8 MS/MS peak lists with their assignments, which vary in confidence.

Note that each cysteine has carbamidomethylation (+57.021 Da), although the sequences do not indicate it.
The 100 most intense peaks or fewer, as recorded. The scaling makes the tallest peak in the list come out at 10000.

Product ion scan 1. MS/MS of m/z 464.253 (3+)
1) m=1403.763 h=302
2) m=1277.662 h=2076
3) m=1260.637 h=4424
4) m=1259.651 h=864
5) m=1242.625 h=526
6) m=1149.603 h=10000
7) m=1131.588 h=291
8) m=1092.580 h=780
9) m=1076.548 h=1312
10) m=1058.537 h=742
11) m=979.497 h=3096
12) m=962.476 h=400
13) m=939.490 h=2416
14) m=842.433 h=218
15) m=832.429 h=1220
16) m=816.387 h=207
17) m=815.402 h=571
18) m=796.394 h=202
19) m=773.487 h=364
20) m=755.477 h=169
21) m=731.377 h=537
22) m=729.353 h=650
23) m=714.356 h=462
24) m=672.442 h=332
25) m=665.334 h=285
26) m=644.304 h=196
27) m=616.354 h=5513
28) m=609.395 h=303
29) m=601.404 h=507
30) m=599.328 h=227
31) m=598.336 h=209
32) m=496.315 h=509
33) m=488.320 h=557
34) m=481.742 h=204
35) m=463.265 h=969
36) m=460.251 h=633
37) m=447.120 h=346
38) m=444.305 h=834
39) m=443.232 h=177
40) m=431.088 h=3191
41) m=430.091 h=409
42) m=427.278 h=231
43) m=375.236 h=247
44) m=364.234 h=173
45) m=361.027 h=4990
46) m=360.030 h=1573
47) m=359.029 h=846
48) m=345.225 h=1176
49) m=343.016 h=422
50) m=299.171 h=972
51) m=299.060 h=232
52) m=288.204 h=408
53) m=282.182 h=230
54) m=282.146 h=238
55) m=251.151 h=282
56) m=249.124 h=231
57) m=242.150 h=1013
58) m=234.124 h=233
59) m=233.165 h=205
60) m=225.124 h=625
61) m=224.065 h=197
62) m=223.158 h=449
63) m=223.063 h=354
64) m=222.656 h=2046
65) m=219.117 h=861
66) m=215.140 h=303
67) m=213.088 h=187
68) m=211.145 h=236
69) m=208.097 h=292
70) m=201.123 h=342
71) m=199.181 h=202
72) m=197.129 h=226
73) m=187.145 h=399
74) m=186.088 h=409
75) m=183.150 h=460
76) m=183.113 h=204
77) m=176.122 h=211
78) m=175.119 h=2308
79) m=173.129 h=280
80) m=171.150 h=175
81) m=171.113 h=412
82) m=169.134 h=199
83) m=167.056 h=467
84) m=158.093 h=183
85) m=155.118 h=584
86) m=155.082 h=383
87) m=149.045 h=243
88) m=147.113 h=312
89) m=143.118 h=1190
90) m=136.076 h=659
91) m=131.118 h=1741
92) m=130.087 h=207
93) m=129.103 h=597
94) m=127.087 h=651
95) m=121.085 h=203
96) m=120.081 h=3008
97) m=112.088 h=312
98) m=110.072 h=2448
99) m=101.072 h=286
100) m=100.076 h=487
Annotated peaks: y1 +R (175.12) | y3 +LR (444.31) | y3²⁺ (222.66) | y5 +GD (616.35) | y6 +D (731.38) | y8 +FT (979.50) | y9 +I (1092.58) | y10 +G (1149.60) | y11 +Q (1277.66) | b2 +IQ (242.15) | b3 +G (299.17) | b8 (832.43) | y1-NH3 (158.09) | y3-NH3 (427.28) | y5-NH3 (599.33) | y6-NH3 (714.36) | y8-NH3 (962.48) | y8-NH3²⁺ (481.74) | y10-H2O (1131.59) | y11-H2O (1259.65) | y11-NH3 (1260.64) | b2-NH3 (225.12) | b3-NH3 (282.15) | b8-NH3 (815.40) | int GI-CO (143.12) | int GI (171.11) | int QG (186.09) | int FT (249.12) | imm(Q) (101.07) | imm(R-NH3) (112.09) | imm(F) (120.08) | imm(F) 13C (121.09) | y1 13C (176.12) | y3²⁺ 13C (223.16)
Top candidate: IQGIFTDGDLRR - near certain
Matched intensity: 53% | Residues whose order the peaks leave open: F5-T6, L10-R11

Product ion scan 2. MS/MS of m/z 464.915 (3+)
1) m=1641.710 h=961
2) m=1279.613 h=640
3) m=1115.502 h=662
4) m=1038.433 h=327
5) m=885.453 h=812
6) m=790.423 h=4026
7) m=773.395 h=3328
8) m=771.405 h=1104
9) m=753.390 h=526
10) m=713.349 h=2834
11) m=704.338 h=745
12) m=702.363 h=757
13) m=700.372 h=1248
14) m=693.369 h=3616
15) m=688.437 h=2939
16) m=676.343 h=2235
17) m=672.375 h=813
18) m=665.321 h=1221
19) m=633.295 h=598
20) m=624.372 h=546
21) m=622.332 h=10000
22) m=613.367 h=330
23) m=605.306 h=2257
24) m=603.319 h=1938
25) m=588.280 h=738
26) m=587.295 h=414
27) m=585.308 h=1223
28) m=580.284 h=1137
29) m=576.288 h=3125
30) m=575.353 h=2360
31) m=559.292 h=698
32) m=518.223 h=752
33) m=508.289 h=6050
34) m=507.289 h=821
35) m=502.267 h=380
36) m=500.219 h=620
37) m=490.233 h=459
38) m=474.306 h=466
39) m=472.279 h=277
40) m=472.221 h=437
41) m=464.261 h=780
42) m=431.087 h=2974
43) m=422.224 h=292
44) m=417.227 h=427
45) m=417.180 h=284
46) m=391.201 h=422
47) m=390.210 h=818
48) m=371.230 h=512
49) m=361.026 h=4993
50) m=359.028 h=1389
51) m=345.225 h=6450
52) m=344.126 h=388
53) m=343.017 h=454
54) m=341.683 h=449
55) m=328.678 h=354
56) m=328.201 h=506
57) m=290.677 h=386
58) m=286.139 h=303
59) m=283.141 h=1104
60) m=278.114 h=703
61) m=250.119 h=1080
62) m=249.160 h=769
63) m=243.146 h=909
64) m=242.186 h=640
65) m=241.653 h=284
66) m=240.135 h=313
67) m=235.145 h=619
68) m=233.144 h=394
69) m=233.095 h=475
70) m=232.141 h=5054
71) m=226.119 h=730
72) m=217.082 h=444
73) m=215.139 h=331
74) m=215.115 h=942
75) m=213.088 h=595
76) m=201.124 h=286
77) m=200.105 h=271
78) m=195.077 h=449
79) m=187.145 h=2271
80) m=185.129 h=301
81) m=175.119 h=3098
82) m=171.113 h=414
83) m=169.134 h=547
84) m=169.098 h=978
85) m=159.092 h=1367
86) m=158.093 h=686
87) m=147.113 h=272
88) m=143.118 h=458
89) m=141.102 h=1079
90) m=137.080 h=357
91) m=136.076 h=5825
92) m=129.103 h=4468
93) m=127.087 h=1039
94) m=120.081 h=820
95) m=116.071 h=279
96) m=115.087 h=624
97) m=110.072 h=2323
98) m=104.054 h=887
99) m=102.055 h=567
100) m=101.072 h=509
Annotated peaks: y1 +R (175.12) | y2 +G (232.14) | y3 +I (345.23) | y4 +Y (508.29) | y5 +N (622.33) | y6 +A (693.37) | y7 +P (790.42) | b2 +LK (242.19) | b3 +E (371.23) | b4 +M (502.27) | b5 +T (603.32) | b6 +P (700.37) | b7 +A (771.41) | b8 +N (885.45) | y1-NH3 (158.09) | y2-NH3 (215.12) | y3-NH3 (328.20) | y5-NH3 (605.31) | y6-NH3 (676.34) | y7-NH3 (773.40) | b5-H2O (585.31) | b6-H2O²⁺ (341.68) | a6 (672.38) | int PA-CO (141.10) | int IG-CO (143.12) | int PA (169.10) | int IG (171.11) | int MT (233.10) | int NY-CO (250.12) | int NY (278.11) | int PAN (283.14) | int NYI (391.20) | int KEMT (490.23) | int PANYI (559.29) | imm(E) (102.06) | imm(M) (104.05) | imm(Y) (136.08) | imm(Y) 13C (137.08) | y2 13C (233.14)
Top candidate: LKEMTPANYIGR - very likely
Matched intensity: 55% | Residues whose order the peaks leave open: L1-K2

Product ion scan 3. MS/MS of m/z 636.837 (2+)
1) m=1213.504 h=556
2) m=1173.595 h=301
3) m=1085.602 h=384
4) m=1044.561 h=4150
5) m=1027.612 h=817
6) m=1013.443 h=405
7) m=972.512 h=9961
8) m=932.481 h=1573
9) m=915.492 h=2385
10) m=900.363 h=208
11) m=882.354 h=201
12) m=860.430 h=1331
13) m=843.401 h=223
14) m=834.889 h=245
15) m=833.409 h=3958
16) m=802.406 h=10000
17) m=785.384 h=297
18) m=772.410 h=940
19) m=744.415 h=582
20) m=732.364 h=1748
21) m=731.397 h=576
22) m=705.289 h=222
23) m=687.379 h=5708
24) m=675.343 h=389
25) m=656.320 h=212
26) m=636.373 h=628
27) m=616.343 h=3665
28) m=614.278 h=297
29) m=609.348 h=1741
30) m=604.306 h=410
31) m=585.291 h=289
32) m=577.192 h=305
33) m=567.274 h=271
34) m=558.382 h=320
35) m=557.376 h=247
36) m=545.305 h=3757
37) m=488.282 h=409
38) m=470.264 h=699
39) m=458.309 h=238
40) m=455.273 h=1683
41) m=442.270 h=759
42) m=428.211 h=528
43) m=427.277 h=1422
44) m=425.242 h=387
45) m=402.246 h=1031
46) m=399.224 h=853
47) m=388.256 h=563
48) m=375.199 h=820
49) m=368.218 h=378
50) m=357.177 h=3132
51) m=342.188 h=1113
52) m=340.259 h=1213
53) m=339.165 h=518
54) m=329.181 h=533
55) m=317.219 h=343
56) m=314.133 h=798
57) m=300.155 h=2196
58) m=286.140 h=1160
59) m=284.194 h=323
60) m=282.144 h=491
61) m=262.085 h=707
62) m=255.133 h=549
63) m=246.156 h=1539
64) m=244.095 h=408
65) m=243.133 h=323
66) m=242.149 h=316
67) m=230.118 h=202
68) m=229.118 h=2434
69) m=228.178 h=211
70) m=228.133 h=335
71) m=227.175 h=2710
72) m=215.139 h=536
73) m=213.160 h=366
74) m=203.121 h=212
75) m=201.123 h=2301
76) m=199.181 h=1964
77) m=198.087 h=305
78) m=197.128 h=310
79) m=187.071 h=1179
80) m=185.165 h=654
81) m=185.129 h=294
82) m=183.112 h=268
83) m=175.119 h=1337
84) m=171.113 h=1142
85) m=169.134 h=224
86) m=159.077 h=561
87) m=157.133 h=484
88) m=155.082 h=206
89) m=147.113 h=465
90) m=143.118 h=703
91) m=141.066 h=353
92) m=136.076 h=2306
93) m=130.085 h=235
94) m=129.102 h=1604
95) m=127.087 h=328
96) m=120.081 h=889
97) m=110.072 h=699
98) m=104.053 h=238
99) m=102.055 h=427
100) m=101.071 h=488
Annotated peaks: y1 +K (147.11) | y3 +GL (317.22) | y4 +A (388.26) | y7 +DEV (731.40) | y8 +E (860.43) | y10 +AL (1044.56) | y11 +E (1173.60) | b2 +VE (229.12) | b3 +A (300.16) | y1-H2O (129.10) | y1-NH3 (130.09) | y8-NH3 (843.40) | b3-H2O (282.14) | a2 (201.12) | imm(E) (102.06)
Top candidate: VEALEDEVAGLK - very likely
Matched intensity: 16% | Residues whose order the peaks leave open: D6-V8, G10-L11
Likely also present: ADIGLDAAGIEAR (2+, m/z 636.33): y1 (175.12) | b2 (187.07) | y2 (246.16) | b4 (357.18) | y3 (375.20) | b5 (470.26) | y4 (488.28) | y5 (545.31) | b6 (585.29) | y6 (616.34) | b7 (656.32) | y7 (687.38) | y8 (802.41) | y9 (915.49) | y10 (972.51)

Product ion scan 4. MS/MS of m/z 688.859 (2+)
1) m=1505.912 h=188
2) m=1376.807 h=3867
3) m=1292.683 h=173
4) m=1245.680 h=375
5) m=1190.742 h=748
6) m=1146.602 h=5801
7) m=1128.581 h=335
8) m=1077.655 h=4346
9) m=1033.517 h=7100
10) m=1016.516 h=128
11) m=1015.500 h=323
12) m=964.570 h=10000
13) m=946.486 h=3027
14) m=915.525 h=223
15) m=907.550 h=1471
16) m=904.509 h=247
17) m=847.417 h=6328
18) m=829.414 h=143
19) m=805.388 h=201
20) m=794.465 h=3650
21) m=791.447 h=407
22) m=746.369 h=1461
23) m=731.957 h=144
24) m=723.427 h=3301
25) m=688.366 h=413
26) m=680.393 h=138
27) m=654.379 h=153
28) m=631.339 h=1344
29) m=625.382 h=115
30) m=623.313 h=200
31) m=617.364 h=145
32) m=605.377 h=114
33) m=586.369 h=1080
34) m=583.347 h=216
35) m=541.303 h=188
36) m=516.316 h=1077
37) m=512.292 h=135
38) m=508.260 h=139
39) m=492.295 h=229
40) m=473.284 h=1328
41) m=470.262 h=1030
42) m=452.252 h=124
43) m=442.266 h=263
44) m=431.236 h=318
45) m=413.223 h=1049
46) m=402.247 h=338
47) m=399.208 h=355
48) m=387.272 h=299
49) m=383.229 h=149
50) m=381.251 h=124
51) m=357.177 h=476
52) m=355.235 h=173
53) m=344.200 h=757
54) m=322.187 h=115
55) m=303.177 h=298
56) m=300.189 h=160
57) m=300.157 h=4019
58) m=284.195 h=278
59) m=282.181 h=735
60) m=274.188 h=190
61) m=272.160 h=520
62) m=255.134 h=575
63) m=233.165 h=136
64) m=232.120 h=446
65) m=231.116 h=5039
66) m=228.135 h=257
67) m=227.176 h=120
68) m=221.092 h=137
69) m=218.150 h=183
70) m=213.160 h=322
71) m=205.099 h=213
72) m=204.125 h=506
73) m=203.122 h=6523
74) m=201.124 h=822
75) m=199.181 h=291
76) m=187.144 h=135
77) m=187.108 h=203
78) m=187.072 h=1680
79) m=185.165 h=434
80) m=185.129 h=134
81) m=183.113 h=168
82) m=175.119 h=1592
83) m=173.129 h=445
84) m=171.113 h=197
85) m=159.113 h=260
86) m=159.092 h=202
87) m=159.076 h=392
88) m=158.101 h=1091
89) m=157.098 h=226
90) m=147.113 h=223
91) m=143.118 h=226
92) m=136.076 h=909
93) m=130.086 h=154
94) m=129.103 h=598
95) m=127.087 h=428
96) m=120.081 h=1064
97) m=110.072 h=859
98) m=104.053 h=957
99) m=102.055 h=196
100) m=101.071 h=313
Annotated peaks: y1 +R (175.12) | y2 +V (274.19) | y3 +L (387.27) | y4 +E (516.32) | y7 +TDD (847.42) | y8 +V (946.49) | y9 +S (1033.52) | y10 +L (1146.60) | y11 +V (1245.68) | b2 +MV (231.12) | b3 +L (344.20) | b4 +S (431.24) | b7 +VTD (746.37) | y7-H2O (829.41) | y9-H2O (1015.50) | y9-H2O²⁺ (508.26) | b4-H2O (413.22) | b5-H2O (512.29) | a2 (203.12) | int SV-CO (159.11) | int LS-CO (173.13) | int LS-H2O (183.11) | int VL-CO (185.17) | int SV (187.11) | int LS (201.12) | int VL (213.16) | imm(E) (102.06) | imm(M) (104.05) | a2 13C (204.13) | b2 13C (232.12)
Top candidate: MVLSVTDDELVR - near certain
Matched intensity: 46% | Residues whose order the peaks leave open: T6-D7

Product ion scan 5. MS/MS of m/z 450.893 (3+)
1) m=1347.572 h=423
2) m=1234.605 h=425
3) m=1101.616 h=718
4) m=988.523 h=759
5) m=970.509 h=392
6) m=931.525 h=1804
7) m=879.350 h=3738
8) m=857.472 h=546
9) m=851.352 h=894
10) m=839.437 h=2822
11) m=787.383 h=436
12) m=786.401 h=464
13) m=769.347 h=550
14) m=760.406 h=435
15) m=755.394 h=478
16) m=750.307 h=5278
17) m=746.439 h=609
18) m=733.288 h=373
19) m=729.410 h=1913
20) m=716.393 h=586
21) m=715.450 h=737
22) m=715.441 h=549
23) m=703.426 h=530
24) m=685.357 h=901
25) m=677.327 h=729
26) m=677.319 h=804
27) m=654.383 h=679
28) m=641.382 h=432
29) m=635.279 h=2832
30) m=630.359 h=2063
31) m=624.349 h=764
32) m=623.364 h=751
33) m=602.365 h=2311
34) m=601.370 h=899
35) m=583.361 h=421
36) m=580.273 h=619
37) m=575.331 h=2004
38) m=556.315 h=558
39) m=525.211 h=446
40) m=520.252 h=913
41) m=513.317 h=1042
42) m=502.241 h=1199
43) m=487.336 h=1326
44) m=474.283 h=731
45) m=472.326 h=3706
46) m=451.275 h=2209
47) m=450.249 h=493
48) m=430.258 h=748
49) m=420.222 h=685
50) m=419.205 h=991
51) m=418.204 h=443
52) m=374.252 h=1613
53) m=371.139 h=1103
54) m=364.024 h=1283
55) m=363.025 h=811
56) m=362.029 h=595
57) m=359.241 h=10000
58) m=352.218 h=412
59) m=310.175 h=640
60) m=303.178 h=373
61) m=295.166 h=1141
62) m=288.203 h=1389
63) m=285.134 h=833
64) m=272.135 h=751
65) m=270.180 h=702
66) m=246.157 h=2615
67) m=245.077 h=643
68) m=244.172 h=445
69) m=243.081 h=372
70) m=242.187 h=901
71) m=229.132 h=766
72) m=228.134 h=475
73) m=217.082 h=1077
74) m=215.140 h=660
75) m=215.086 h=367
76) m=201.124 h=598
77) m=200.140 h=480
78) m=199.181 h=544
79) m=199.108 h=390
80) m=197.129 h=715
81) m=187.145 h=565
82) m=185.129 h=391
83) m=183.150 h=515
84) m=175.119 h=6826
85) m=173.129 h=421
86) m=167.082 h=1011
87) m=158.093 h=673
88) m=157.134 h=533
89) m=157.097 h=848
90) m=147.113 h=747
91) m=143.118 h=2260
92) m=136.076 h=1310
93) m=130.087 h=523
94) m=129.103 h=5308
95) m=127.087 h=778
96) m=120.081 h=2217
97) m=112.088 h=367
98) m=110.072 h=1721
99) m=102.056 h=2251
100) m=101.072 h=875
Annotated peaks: y1 +R (175.12) | y2 +A (246.16) | y3 +I (359.24) | y4 +I (472.33) | y5 +E (601.37) | y6 +D (716.39) | b2 +RD (272.14) | b3 +F (419.21) | b4 +T (520.25) | b5 +D (635.28) | b6 +D (750.31) | b7 +E (879.35) | y1-NH3 (158.09) | y2-NH3 (229.13) | y5-H2O (583.36) | b4-H2O (502.24) | b6-NH3 (733.29) | b10-NH3²⁺ (580.27) | a7 (851.35) | imm(E) (102.06) | imm(R-NH3) (112.09) | imm(F) (120.08)
Top candidate: RDFTDDEIIAR - near certain
Matched intensity: 41% | Residues whose order the peaks leave open: R1-D2

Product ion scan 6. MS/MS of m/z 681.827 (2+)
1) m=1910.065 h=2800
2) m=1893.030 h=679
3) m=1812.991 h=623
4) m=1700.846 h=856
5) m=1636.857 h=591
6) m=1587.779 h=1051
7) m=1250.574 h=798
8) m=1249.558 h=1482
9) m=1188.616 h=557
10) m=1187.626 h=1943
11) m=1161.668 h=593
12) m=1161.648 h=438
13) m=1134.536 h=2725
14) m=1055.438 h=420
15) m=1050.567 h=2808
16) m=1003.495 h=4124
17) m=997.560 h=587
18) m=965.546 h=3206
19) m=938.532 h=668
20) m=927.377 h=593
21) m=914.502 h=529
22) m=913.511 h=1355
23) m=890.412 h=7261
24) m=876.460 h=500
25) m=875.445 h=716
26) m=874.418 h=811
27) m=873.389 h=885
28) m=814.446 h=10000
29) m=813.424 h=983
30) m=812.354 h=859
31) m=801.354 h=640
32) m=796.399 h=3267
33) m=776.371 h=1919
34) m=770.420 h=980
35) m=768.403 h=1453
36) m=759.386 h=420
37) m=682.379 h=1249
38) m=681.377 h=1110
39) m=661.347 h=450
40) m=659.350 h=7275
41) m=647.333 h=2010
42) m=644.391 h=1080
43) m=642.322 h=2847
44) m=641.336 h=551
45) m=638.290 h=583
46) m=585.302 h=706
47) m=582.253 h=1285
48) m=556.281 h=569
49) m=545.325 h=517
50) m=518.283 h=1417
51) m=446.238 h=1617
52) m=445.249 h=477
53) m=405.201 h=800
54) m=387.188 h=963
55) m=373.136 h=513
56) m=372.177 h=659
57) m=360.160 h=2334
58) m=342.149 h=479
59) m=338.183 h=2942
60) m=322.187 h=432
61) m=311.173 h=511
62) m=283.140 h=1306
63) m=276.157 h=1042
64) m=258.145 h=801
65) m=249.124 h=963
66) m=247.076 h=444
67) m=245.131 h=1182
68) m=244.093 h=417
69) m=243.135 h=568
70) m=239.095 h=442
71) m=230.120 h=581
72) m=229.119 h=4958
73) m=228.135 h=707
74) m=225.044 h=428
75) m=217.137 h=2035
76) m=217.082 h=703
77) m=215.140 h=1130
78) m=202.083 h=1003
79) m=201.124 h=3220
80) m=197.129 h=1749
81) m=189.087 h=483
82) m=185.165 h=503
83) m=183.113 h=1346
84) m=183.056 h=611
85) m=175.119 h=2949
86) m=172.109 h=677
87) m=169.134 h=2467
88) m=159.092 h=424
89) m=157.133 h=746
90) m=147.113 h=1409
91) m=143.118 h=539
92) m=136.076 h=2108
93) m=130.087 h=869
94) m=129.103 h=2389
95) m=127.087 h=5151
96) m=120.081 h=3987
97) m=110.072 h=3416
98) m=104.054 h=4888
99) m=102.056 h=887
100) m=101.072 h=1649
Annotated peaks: y1 +K (147.11) | y2 +E (276.16) | y3 +E (405.20) | y4 +L (518.28) | y5 +E (647.33) | y6 +E (776.37) | y7 +N (890.41) | y8 +L (1003.50) | y9 +M (1134.54) | y10 +D (1249.56) | b2 +LD (229.12) | b3 +M (360.16) | y1-H2O (129.10) | y1-NH3 (130.09) | y2-H2O (258.15) | y3-H2O (387.19) | y7-NH3 (873.39) | b3-H2O (342.15) | a2 (201.12) | int EEL (372.18) | int NEE (373.14) | imm(E) (102.06) | imm(M) (104.05) | b2 13C (230.12)
Top candidate: LDMLNEELEEK - near certain
Matched intensity: 31% | Organism: Enterobacter cloacae | Residues whose order the peaks leave open: none

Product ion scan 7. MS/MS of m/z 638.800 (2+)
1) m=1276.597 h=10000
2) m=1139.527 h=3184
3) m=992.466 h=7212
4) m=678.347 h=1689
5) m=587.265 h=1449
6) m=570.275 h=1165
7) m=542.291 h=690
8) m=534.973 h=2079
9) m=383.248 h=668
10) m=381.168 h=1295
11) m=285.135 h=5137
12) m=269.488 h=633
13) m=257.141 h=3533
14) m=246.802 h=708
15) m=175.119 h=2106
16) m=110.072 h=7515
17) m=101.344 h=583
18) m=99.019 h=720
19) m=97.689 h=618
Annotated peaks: y1 +R (175.12) | y5 (678.35) | y8 +NAE (992.47) | y9 +F (1139.53) | y9²⁺ (570.28) | b2 +HF (285.14) | b3-H2O (381.17) | a2 (257.14) | precursor (1276.60) | imm(H) (110.07)
Top candidate: HFNAEHQHTR - very likely
Matched intensity: 84% | Residues whose order the peaks leave open: N3-E5, H6-T9

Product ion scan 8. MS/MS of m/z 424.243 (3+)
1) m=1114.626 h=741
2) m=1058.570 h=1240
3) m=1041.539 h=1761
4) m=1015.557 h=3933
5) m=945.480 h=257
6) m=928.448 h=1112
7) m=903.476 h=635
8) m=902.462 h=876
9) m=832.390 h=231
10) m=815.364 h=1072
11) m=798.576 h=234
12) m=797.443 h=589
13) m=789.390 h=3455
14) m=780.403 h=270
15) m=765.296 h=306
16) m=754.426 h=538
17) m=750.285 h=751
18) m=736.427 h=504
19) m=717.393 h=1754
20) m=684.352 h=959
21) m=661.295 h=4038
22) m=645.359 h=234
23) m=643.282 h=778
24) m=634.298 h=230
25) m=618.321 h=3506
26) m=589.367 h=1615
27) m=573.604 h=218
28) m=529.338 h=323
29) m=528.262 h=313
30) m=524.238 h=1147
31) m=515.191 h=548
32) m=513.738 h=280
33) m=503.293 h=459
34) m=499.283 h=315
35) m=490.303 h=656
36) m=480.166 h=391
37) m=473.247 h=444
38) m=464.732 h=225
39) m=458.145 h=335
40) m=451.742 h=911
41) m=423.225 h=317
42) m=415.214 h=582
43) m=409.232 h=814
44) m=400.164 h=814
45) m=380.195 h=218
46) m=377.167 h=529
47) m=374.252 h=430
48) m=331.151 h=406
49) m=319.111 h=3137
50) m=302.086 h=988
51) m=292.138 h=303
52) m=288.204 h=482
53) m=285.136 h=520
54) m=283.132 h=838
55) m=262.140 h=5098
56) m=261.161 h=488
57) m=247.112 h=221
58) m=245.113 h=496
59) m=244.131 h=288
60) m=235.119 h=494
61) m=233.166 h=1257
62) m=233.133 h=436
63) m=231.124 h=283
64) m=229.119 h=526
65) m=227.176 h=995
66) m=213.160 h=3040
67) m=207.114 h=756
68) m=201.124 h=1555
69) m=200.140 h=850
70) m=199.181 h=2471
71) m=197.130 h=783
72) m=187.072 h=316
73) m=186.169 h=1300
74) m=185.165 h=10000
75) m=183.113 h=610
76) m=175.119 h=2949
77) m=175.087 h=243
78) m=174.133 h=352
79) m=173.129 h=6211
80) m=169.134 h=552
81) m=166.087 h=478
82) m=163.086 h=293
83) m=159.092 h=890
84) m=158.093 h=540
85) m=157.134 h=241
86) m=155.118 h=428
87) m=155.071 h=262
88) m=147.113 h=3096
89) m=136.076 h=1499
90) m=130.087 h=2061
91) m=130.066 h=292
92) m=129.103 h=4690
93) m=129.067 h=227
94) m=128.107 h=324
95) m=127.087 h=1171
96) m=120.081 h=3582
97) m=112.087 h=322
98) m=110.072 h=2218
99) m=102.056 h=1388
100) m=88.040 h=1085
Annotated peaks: y1 +K (147.11) | y5 (618.32) | y8 +AQQ (945.48) | y8²⁺ (473.25) | y9 +L (1058.57) | b2 +VL (213.16) | y1-H2O (129.10) | y1-NH3 (130.09) | y8-NH3 (928.45) | y8-NH3²⁺ (464.73) | y9-NH3 (1041.54) | a2 (185.17) | a2 13C (186.17)
Top candidate: VLLAQQQSQQK - long shot

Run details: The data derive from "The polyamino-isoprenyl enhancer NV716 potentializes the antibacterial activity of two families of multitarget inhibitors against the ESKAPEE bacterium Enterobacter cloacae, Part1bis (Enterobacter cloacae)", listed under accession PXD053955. Species: Enterobacter cloacae. The enzyme used for digestion was trypsin. Analysis was carried out on Q Exactive Plus. The peak lists were processed by MaxQuant, which moves fragments of known charge to their 1+ m/z.